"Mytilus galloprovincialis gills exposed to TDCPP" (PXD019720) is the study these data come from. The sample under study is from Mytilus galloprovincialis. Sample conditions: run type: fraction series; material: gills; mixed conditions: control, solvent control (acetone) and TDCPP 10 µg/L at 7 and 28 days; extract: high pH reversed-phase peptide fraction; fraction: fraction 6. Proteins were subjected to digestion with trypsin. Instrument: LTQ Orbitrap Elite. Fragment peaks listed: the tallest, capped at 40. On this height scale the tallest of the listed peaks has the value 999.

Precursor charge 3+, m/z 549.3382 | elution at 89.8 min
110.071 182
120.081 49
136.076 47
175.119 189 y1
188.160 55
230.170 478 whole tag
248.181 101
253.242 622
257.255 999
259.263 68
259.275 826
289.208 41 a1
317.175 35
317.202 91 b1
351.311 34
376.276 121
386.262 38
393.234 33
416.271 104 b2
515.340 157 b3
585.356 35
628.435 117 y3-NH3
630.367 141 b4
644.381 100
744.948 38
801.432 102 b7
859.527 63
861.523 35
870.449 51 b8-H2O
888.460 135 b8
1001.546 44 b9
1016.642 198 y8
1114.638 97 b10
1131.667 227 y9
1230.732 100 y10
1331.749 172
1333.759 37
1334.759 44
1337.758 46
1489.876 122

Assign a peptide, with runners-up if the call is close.
[+229.1629]-SVVDGGGSILK[+229.1629]R
Confidence in the match: confident, 99%

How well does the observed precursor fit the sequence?
Referenced to the computed m/z of 549.3382, the error is 0.0 ppm.

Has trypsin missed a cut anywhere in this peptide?
The peptide has 1, after K11.

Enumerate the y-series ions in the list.
y1, y8, y9 and y10.